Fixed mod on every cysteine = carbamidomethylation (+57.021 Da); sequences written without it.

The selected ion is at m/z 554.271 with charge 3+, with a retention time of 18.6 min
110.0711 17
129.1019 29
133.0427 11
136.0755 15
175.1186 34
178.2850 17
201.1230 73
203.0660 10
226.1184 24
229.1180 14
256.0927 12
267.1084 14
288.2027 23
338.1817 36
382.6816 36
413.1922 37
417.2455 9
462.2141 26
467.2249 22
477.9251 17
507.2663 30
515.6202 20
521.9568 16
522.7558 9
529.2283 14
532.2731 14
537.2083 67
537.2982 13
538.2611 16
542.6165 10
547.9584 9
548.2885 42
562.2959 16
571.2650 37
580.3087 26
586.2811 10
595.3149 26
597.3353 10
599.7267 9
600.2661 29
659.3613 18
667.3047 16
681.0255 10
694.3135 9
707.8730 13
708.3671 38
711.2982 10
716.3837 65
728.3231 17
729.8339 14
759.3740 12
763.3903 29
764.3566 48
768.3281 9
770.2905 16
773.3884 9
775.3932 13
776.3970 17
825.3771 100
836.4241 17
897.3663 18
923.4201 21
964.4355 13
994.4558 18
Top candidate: HELSLQQPQAGHCR (confidence 0.99)
Monoisotopic mass: 1659.7900 Da | Share of listed intensity explained: 28% | Backbone bonds with an ion: 9 of 13 | Source protein: E3 ubiquitin-protein ligase SMURF1 (SMURF1, Q9HCE7) | Residues: 387-400 | Organism: Homo sapiens | Observed mass: 1659.791 Da | Residues whose order the peaks leave open: H1-E2, L3-S4, G11-C13
Peak labels:
110.0711 17 immonium H
129.1019 29 ?
133.0427 11 immonium C(cam)
136.0755 15 ?
175.1186 34 y1
178.2850 17 ?
201.1230 73 ?
203.0660 10 ?
226.1184 24 ?
229.1180 14 ?
256.0927 12 ?
267.1084 14 b2
288.2027 23 ?
338.1817 36 ?
382.6816 36 ?
413.1922 37 y7^2
417.2455 9 ?
462.2141 26 ?
467.2249 22 b4
477.9251 17 ?
507.2663 30 ?
515.6202 20 ?
521.9568 16 ?
522.7558 9 b9-NH3^2
529.2283 14 y4
532.2731 14 ?
537.2083 67 ?
537.2982 13 ?
538.2611 16 ?
542.6165 10 ?
547.9584 9 ?
548.2885 42 ?
562.2959 16 b5-H2O
571.2650 37 ?
580.3087 26 b5
586.2811 10 ?
595.3149 26 ?
597.3353 10 ?
599.7267 9 ?
600.2661 29 y5
659.3613 18 ?
667.3047 16 ?
681.0255 10 ?
694.3135 9 ?
707.8730 13 ?
708.3671 38 b6
711.2982 10 y6-NH3
716.3837 65 ?
728.3231 17 y6
729.8339 14 ?
759.3740 12 ?
763.3903 29 ?
764.3566 48 ?
768.3281 9 ?
770.2905 16 ?
773.3884 9 ?
775.3932 13 ?
776.3970 17 ?
825.3771 100 y7
836.4241 17 b7
897.3663 18 ?
923.4201 21 ?
964.4355 13 ?
994.4558 18 ?

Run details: The sample was obtained from Homo sapiens. Conditions of this sample: strain: U2OS; material: cells; genotype: overexpression of TMEM55B-GFP; extract: GFP immunoprecipitation, gel bands. Digest: trypsin. The fragmentation method was HCD, and the measurements were made on Orbitrap Fusion Lumos.